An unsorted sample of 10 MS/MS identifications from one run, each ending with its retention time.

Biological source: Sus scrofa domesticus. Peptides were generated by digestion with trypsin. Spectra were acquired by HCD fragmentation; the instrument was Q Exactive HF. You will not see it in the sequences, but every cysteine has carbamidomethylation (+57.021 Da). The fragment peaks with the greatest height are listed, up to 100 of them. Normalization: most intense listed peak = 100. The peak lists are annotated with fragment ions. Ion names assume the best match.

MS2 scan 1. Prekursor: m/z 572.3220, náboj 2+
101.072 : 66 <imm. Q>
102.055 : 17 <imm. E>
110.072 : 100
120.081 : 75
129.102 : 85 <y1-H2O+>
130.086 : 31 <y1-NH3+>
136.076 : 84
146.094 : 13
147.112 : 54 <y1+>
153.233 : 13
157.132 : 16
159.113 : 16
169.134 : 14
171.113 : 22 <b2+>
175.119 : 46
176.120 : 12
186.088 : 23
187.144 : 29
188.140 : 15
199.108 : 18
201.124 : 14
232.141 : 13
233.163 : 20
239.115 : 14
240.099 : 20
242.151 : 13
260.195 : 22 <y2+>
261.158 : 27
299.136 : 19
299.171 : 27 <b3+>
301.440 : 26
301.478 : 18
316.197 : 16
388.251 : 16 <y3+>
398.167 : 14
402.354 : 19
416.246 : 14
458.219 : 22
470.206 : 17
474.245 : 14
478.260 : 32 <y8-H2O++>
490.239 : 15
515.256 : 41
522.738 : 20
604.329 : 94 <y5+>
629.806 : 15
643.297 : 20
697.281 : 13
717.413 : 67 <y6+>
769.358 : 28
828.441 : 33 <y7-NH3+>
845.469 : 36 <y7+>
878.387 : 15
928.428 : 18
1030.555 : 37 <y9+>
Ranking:
* LGQQLSEQLK (0.99)
Retention time: 63.3 min

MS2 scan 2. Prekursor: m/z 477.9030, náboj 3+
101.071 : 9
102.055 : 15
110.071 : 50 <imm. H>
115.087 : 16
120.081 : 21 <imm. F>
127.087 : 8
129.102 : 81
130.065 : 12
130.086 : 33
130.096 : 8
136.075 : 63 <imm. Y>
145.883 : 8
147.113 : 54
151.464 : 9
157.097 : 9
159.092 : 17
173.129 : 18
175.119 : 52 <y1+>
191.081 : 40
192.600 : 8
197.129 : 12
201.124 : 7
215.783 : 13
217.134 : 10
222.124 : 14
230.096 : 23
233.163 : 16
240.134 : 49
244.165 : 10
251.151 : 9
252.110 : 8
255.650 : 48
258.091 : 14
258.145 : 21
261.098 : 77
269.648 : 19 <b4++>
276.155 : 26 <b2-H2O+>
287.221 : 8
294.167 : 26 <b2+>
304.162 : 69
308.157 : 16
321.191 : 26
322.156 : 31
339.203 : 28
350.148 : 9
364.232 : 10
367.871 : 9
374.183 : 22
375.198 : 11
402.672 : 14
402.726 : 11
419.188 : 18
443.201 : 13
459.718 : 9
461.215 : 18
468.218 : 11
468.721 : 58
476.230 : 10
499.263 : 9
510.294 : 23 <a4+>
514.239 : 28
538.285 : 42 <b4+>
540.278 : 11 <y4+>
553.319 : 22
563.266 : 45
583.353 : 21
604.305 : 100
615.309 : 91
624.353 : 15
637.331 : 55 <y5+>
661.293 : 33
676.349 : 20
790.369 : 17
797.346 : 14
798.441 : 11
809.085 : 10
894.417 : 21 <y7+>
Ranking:
* RHPFPCPTTYR (0.99)
Retention time: 45.9 min

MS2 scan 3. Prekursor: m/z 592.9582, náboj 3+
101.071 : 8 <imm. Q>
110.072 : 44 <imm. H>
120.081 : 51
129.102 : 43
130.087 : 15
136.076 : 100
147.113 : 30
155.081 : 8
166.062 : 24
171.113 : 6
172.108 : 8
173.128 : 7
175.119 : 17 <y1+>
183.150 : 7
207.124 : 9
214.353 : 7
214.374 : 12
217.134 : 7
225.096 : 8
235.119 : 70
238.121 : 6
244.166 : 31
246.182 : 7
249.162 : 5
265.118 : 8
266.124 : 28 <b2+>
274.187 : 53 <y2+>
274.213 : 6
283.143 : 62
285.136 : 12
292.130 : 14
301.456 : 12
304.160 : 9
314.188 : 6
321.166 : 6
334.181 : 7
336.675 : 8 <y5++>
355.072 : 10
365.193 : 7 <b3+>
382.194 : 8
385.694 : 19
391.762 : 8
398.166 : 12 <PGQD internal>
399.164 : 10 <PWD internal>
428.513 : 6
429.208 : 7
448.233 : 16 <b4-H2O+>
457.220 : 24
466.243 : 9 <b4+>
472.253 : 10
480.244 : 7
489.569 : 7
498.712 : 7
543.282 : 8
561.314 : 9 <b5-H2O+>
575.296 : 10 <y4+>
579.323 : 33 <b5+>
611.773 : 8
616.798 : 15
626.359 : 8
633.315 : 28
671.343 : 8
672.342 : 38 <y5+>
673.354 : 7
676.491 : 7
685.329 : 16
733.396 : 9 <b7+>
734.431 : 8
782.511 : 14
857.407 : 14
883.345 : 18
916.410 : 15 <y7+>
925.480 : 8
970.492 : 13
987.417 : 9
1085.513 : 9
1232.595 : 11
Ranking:
* HQVTLPGQDEPWDVR (0.99)
Retention time: 86.2 min

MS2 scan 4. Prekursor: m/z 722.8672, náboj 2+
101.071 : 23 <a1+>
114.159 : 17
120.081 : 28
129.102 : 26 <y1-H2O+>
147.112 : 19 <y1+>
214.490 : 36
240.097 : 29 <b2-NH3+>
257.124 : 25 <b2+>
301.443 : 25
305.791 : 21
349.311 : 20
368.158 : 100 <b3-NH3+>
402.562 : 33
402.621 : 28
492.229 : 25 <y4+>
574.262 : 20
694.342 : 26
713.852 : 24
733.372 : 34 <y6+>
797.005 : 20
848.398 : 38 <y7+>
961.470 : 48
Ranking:
* QQQVIDLQEESK (0.99)
Retention time: 66.2 min

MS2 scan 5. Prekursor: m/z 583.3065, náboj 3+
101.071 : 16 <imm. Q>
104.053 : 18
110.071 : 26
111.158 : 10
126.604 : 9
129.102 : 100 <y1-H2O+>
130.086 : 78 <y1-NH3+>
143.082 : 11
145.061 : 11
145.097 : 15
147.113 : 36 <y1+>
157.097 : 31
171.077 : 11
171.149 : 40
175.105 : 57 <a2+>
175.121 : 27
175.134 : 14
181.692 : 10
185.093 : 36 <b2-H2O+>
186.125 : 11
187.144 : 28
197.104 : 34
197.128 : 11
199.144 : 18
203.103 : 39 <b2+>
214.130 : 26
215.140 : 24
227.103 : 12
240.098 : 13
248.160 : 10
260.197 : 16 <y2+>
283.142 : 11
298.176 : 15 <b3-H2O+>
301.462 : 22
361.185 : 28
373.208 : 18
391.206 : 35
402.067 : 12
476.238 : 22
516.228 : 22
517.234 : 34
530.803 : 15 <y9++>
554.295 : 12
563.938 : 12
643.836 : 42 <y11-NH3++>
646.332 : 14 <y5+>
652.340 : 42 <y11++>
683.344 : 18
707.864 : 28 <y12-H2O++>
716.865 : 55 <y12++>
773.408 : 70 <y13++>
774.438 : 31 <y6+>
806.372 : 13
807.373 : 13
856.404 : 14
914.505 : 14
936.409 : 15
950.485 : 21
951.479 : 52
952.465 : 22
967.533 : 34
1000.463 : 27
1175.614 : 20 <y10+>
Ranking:
* TTLEQDSAKKEEQLK (0.99)
Retention time: 21.2 min

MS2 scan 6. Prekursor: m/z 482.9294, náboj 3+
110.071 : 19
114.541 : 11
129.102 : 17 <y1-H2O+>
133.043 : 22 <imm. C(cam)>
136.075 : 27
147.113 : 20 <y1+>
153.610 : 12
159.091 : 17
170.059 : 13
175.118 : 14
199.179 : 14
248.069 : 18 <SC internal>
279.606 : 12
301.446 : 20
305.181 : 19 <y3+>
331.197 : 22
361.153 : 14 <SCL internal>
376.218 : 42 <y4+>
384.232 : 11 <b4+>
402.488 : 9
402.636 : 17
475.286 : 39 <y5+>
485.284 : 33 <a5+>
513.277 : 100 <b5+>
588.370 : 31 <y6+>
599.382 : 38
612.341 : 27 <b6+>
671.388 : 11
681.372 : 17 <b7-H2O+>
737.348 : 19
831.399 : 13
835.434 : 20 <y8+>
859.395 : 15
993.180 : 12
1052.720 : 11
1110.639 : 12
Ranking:
* RLGGEVSCLVAGTK (0.99)
Retention time: 68.7 min

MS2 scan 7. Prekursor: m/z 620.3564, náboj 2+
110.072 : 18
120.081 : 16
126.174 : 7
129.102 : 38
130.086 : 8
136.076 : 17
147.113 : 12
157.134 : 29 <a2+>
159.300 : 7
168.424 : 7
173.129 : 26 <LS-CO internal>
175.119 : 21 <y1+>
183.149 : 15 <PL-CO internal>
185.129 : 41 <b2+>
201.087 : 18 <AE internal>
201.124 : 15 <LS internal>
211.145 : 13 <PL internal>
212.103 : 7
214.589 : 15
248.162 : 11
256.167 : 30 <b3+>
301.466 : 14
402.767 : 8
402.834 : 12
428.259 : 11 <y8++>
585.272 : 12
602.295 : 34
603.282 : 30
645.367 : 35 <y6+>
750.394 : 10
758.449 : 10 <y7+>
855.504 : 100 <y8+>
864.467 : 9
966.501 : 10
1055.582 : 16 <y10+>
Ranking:
* ALAEPLSAAQLR (0.99)
Retention time: 84.7 min

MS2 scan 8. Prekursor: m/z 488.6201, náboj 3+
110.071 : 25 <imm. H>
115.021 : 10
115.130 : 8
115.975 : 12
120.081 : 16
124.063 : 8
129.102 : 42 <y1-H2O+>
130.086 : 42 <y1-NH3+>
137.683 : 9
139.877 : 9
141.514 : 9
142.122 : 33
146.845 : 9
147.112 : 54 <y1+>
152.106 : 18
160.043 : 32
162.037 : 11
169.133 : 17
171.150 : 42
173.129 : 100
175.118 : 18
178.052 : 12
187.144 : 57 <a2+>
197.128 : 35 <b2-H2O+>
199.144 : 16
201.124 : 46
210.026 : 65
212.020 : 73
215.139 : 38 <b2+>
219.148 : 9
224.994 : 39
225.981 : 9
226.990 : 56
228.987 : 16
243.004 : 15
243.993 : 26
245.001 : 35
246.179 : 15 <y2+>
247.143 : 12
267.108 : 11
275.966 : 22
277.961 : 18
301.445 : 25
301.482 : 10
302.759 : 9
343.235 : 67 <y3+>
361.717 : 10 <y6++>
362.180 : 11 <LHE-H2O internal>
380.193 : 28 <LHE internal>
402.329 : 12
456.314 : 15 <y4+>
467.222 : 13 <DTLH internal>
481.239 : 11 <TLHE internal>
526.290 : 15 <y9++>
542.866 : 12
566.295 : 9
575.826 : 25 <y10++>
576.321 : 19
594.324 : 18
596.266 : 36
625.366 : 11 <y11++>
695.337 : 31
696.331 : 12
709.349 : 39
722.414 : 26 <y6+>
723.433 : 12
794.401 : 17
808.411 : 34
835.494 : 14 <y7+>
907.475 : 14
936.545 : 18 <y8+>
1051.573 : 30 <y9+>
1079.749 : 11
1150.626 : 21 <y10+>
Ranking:
* ITVVDTLHEIPVK (0.99)
Retention time: 96.0 min

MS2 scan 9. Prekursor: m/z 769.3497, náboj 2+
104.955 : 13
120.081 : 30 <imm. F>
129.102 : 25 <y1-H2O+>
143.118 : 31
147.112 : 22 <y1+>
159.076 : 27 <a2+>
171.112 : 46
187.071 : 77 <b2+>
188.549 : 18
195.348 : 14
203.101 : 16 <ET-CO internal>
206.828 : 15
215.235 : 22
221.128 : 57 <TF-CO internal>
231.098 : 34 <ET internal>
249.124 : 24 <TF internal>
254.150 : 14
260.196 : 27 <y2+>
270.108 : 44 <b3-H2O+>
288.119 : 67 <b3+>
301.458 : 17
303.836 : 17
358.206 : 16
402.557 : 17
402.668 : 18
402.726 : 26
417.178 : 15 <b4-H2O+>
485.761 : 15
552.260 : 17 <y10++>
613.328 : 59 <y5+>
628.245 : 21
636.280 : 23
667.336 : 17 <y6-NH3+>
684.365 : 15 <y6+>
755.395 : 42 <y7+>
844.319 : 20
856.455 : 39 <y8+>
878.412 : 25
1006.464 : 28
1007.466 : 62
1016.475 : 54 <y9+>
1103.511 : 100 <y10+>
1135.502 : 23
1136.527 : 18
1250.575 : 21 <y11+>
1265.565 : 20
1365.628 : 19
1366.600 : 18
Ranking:
* GETFSCTAAHSELK (0.99)
Retention time: 50.9 min

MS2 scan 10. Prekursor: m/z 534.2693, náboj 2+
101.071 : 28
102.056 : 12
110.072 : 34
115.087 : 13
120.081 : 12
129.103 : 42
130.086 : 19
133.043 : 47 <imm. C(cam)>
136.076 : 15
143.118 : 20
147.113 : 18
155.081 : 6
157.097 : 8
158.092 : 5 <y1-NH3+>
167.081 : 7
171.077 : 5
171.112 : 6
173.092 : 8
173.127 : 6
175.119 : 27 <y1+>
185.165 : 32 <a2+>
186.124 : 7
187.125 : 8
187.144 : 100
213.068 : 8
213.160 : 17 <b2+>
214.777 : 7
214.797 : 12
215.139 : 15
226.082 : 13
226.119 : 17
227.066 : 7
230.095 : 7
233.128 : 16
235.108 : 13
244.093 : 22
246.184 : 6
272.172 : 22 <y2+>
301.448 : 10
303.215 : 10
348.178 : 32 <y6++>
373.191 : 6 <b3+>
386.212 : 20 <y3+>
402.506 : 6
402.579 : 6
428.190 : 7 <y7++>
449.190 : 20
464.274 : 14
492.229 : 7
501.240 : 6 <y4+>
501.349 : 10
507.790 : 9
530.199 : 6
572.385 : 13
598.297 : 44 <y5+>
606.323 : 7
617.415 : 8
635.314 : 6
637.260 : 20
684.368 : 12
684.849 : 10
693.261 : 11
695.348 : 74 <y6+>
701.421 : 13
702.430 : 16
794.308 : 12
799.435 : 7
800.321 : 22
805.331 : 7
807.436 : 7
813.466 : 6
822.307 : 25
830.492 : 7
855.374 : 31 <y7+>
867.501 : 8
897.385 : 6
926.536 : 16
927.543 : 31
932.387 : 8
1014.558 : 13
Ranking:
* LVCPPDNPR (0.99)
Retention time: 47.5 min